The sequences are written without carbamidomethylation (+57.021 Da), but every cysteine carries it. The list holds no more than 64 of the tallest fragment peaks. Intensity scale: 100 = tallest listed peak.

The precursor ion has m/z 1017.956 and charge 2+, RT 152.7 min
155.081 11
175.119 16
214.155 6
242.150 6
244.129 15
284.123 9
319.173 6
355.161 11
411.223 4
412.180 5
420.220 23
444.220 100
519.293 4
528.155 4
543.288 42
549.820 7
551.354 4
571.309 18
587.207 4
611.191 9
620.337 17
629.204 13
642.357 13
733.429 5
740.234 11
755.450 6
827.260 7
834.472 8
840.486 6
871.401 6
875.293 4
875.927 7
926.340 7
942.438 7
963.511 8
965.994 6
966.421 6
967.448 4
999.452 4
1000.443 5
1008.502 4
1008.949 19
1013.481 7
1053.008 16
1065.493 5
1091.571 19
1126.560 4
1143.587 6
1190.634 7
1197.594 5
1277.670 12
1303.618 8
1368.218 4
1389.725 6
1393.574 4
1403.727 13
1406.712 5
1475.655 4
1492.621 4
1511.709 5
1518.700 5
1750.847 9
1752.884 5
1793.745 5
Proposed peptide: QLCDSQCCDLLVVPGDR
Certainty: secure
Next best: none
PTMs: only the fixed ones
Theoretical neutral mass: 2033.8969 Da
Share of listed intensity explained: 38%
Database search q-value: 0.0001
Annotated peaks: y(1) = 175.119; a(2) = 214.155; b(2) = 242.150; y(4) = 444.220; y(5) = 543.288; b(5)-17 = 587.207; y(6) = 642.357; b(7)-17 = 875.293; precursor-18^2+ = 1008.949; y(10)-17 = 1126.560; y(10) = 1143.587; y(11) = 1303.618; b(12) = 1492.621; y(13) = 1518.700; y(15) = 1793.745

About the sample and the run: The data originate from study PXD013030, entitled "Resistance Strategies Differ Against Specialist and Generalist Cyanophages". Experimental condition: organism: Synechococcus; treatment: cyanophage infection. The proteins were cleaved with trypsin. The fragmentation method was HCD, and the measurements were made on Q Exactive.